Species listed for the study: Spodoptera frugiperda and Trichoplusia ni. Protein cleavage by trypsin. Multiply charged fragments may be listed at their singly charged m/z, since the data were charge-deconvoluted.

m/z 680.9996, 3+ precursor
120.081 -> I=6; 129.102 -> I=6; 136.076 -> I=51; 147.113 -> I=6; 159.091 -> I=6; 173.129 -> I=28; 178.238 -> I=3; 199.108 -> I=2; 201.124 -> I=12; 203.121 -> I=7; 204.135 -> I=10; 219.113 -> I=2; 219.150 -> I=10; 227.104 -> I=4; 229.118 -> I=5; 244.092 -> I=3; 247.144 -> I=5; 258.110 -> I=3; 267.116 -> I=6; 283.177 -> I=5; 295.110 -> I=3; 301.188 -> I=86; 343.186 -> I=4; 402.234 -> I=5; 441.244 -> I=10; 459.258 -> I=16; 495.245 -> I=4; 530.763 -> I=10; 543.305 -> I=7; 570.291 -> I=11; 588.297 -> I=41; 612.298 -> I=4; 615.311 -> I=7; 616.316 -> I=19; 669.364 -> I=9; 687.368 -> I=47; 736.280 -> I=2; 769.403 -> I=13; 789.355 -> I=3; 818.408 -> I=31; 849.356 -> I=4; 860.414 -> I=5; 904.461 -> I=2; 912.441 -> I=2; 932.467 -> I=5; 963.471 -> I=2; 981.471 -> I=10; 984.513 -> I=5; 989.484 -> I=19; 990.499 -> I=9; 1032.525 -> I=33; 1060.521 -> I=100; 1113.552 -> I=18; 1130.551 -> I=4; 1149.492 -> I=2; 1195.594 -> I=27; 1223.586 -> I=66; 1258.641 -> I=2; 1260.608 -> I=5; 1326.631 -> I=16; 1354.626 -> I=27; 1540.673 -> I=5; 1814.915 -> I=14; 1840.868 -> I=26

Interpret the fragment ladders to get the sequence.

Charge 3+ and m/z 680.9996 put the neutral mass of the precursor at 2039.977 Da.

y series, read from the C-terminus, beginning at water plus a proton (19.018):
y1 147.113: +128.095 = K
y2 204.135: +57.022 = G
y3 301.188: +97.053 = P
y4 402.234: +101.046 = T
y5 459.258: +57.024 = G
y6 588.297: +129.039 = E
y7 687.368: +99.071 = V
y8 818.408: +131.040 = M
y9 981.471: +163.063 = Y
y? 1840.868: +859.397 = unidentified residues
Taking the last y ion from MH+ leaves 200.12 = a gap that fits L/I + S, or T + V (order open)

We read the b series from the N-terminus, starting from a proton (1.007):
b2 201.124: +200.117 = a gap that fits L/I + S, or T + V (order open)
b4 543.305: +342.181 = a gap that fits R + W (order open)
b6 769.403: +226.098 = a gap that fits E + P (order open)
b7 932.467: +163.064 = Y
b8 989.484: +57.017 = G
b9 1060.521: +71.037 = A
b10 1223.586: +163.065 = Y
b11 1354.626: +131.040 = M

That gives (200.117 Da)(342.181 Da)(226.098 Da)YGAYMVEGTPGK; these steps do not settle the rest.

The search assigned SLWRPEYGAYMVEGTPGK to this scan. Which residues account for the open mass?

200.117: SL, 200.116 by calculation
342.181: WR, 342.180 by calculation
226.098: PE, 226.095 by calculation
Whole peptide: calculated 2039.977 Da, measured 2039.977.

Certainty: 99%
Explained peaks: 129.102 y1-18 | 136.076 immonium Y | 147.113 y1 | 159.091 immonium W | 173.129 a2 | 199.108 internal TP | 201.124 b2 | 204.135 y2 | 227.104 internal PE | 229.118 internal VE | 267.116 internal YM-28 | 283.177 y3-18 | 295.110 internal YM | 301.188 y3 | 343.186 internal WR | 402.234 y4 | 441.244 y5-18 | 459.258 y5 | 495.245 b8^2 | 530.763 b9^2 | 543.305 b4 | 570.291 y6-18 | 588.297 y6 | 612.298 b10^2 | 669.364 y7-18 | 687.368 y7 | 769.403 b6 | 818.408 y8 | 932.467 b7 | 963.471 y9-18 | 981.471 y9 | 989.484 b8 | 1032.525 a9 | 1060.521 b9 | 1195.594 a10 | 1223.586 b10 | 1326.631 a11 | 1354.626 b11 | 1840.868 y16